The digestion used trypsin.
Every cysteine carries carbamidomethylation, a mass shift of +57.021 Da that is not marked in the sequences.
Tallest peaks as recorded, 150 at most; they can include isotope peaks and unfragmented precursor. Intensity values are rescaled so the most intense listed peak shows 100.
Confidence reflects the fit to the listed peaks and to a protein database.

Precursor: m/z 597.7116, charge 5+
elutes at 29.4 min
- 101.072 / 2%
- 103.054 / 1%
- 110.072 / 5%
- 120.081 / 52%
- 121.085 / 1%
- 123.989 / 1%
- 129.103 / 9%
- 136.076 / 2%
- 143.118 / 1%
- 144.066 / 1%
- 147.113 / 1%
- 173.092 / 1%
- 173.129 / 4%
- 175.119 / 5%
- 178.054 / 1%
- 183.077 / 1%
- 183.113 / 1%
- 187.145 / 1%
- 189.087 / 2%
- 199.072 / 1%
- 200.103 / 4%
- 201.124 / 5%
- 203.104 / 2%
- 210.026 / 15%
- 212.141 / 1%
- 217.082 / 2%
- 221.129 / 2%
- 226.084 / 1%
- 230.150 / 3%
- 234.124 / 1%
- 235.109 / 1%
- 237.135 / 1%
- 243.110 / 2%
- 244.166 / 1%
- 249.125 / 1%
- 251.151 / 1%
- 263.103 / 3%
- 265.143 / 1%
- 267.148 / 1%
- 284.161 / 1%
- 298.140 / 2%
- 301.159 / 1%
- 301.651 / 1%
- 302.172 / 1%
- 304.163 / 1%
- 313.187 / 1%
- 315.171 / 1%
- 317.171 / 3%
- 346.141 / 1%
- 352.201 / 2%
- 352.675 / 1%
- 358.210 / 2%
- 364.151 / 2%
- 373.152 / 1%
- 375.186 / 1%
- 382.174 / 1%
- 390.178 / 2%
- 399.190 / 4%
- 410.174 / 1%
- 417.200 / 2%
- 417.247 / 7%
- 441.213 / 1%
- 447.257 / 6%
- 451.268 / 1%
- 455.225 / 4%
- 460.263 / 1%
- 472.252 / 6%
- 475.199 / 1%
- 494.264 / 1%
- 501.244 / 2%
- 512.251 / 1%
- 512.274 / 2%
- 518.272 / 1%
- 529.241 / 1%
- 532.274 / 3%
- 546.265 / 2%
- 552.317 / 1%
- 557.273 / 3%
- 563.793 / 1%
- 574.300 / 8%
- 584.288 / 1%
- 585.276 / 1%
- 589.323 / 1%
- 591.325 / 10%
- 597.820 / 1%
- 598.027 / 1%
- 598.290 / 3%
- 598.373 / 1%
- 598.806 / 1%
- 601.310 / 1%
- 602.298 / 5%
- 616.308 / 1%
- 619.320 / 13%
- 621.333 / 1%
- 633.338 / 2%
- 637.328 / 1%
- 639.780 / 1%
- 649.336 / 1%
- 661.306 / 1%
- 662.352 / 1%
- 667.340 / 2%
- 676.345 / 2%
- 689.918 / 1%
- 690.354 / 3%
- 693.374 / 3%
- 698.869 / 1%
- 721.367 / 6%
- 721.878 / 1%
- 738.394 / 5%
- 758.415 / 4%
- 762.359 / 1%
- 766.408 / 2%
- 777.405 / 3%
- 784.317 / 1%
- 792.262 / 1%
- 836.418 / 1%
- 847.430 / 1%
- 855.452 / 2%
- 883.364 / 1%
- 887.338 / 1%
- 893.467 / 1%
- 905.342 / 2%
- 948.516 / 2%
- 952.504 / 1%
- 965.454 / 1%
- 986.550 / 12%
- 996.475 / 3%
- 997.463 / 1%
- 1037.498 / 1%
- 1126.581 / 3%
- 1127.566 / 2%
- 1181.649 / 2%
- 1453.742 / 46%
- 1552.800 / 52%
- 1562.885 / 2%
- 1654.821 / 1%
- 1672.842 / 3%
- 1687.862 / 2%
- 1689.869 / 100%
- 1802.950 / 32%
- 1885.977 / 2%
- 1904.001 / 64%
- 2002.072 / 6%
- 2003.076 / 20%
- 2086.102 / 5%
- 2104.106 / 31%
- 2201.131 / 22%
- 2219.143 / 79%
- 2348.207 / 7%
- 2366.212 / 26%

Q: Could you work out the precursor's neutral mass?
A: It comes to 2983.522 Da, via (m/z − 1.00728) × 5.

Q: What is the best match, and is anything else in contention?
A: TKQNFFDTVTLHVGNRPGPLTEDIER
Confidence: 99%

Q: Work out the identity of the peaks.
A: 101.072 imm Q, 110.072 imm H, 120.081 imm F, 121.085 imm F isotope, 173.129 int. TV-CO, 175.119 y1, 183.113 int. TV-H2O, 189.087 int. DT-CO, 199.072 int. DT-H2O, 201.124 int. TV, 212.141 b2-H2O, 217.082 int. DT, 230.150 b2, 235.109 int. FD-CO, 237.135 int. HV, 243.110 int. QN, 251.151 int. LH, 263.103 int. FD, 284.161 int. TVT-H2O, 301.159 b5-H2O++, 301.651 b5-NH3++, 302.172 int. TVT, 304.163 y2, 346.141 int. FDT-H2O, 352.201 int. TLH, 358.210 b3, 364.151 int. FDT, 375.186 b6-NH3++, 390.178 int. QNF, 410.174 int. FFD, 417.200 int. DTVT, 417.247 y3, 441.213 b7++, 451.268 int. VTLH, 455.225 b4-NH3, 472.252 b4, 518.272 y14+++, 532.274 y4, 563.793 y10++, 591.325 a5, 601.310 b5-H2O, 602.298 b5-NH3, 619.320 b5, 633.338 y11-NH3++, 661.306 y5, 690.354 y12-NH3++, 698.869 y12++, 762.359 y6, 766.408 b13++, 893.467 y16-NH3++, 952.504 y17++, 1126.581 y10, 1453.742 y13, 1552.800 y14, 1672.842 y15-NH3, 1689.869 y15, 1802.950 y16, 1885.977 y17-H2O, 1904.001 y17, 2003.076 y18, 2086.102 y19-H2O, 2104.106 y19, 2201.131 y20-H2O, 2219.143 y20, 2348.207 y21-H2O, 2366.212 y21

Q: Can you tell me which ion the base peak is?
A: Identity of m/z 1689.869: y15 - the last 15 residues (HVGNRPGPLTEDIER), charge 1+.